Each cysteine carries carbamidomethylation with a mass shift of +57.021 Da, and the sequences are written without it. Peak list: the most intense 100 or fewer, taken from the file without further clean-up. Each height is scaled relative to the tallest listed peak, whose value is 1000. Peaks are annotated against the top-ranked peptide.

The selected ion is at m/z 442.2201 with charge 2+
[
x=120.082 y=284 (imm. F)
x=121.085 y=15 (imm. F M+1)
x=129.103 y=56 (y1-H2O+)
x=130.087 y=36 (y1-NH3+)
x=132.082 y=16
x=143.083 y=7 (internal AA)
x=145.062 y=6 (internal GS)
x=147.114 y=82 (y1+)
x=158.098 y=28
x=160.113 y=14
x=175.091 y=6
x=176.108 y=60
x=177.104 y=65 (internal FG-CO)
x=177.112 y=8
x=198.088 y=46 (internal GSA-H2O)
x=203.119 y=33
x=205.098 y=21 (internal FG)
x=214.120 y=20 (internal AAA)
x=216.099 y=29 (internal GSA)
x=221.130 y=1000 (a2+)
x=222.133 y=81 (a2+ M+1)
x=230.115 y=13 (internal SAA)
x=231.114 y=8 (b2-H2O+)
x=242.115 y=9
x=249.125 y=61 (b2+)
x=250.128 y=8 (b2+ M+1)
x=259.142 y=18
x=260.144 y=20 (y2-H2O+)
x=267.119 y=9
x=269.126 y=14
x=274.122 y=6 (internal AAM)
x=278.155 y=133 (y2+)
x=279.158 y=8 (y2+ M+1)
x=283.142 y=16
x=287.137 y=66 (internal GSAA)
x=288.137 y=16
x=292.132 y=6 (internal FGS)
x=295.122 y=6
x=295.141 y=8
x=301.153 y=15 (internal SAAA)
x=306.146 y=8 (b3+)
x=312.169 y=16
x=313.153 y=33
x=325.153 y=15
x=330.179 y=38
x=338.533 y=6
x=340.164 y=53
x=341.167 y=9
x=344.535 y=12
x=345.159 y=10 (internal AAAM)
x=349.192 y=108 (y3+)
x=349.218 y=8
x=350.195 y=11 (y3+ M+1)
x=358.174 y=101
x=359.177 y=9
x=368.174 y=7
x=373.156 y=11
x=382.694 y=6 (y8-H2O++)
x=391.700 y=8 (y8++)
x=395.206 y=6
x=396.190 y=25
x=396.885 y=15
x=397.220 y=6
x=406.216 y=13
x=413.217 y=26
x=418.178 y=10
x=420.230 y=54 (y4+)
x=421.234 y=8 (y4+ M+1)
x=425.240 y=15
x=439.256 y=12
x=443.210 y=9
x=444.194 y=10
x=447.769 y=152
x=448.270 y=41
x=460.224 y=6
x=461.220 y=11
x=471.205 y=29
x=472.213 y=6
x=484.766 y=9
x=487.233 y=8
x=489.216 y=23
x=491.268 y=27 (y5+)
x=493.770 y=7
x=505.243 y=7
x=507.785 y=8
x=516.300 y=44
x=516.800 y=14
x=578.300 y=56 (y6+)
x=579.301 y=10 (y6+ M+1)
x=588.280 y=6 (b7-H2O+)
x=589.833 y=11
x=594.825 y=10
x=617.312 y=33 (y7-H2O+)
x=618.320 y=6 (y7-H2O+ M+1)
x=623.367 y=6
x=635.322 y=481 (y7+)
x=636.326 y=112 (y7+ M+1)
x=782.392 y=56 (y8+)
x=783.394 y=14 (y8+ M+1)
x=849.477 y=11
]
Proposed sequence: TFGSAAAMK (99%)
Modifications: none; Formula: C38H62N10O12S; Precursor mass error: -1.5 ppm; Bonds covered: 8 of 8; From protein: GDNF-inducible zinc finger protein 1-like (LOC113495557, A0A7E5VP96); Position in protein: 346-354; Organism: Trichoplusia ni; Stretches of unproven order: none

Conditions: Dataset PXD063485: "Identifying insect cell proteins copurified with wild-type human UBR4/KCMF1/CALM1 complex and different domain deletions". Species: Trichoplusia ni. Protease: trypsin. Instrument: Orbitrap Exploris 480 (fragmentation by HCD).